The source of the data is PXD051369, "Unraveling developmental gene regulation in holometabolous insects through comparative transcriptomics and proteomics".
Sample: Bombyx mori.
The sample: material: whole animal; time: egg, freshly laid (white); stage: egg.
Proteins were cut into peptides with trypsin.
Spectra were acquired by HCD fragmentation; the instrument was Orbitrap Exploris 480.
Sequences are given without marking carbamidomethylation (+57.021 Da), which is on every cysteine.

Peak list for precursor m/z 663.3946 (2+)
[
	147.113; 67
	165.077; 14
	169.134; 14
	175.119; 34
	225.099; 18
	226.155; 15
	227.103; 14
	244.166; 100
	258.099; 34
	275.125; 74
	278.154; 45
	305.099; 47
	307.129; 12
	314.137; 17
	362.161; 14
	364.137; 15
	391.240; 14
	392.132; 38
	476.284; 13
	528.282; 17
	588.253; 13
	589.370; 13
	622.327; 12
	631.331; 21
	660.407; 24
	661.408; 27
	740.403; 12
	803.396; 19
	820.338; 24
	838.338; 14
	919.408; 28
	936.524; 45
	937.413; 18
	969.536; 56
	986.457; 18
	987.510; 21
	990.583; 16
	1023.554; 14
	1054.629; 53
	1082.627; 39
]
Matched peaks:
y1+ +K	147.113
y2+ +P	244.166
b8+	969.536
b9+ +I	1082.627
y2-H2O+	226.155
a9+	1054.629
internal LREE	528.282
Proposed peptides: {"ILREELSQIPK": "90%"}
Elemental formula: C59H104N16O18; Precursor error: +2.4 ppm; Intensity explained: 31%; Bond coverage: 3 of 10; Protein: Ornithine aminotransferase (101738901, A0A8R2ASW3); Position in protein: 323-333; Species: Bombyx mori; Precursor neutral mass: 1324.775 Da; Stretches of unproven order: I1-Q8